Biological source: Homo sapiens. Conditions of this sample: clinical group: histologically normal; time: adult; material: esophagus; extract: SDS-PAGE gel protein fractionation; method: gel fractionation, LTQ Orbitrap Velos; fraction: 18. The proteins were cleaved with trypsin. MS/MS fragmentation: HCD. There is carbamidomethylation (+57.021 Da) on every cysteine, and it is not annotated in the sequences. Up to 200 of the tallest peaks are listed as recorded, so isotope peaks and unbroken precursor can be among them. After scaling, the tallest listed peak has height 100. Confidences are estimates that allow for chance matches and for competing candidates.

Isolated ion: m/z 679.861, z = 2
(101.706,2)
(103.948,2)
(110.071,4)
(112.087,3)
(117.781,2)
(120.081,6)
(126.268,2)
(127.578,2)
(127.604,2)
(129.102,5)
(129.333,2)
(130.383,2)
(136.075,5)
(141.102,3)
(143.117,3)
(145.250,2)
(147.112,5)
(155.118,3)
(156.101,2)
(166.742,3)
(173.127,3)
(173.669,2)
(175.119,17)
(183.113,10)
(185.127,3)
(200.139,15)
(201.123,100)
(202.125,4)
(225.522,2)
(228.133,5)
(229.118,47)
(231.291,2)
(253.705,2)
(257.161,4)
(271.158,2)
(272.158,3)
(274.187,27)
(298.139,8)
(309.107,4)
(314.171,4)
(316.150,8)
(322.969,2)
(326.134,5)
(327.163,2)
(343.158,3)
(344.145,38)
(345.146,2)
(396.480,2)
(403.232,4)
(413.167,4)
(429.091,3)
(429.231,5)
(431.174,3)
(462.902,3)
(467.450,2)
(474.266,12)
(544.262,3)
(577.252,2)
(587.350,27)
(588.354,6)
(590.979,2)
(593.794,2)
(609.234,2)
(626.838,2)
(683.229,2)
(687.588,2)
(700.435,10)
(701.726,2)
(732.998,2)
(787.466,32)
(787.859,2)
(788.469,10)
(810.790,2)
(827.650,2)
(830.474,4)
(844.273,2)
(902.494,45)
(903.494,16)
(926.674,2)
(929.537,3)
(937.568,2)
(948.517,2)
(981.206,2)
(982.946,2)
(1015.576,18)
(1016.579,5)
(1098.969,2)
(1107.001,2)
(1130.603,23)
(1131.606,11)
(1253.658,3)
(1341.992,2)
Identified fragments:
| m/z | ion |
|---|---|
| 175.119 | y1 +R |
| 274.187 | y2 +V |
| 403.232 | y3 +E |
| 474.266 | y4 +A |
| 587.350 | y5 +I |
| 700.435 | y6 +I |
| 787.466 | y7 +S |
| 902.494 | y8 +D |
| 1015.576 | y9 +L |
| 1130.603 | y10 +D |
| 229.118 | b2 +DL |
| 344.145 | b3 +D |
| 257.161 | y2-NH3 |
| 326.134 | b3-H2O |
| 201.123 | a2 |
| 316.150 | a3 |
| 185.127 | internal-IA |
| 314.171 | internal-IAE |
| 429.231 | internal-LDSI |
| 431.174 | internal-DLDS |
| 112.087 | immonium R-NH3 |
| 202.125 | a2 iso1 |
| 345.146 | b3 iso1 |
| 588.354 | y5 iso1 |
| 788.469 | y7 iso1 |
| 903.494 | y8 iso1 |
| 1016.579 | y9 iso1 |
| 1131.606 | y10 iso1 |
Possible peptides:
- DLDLDSIIAEVR	0.55
- N[+0.9840]LDLDSIIAEVR	0.35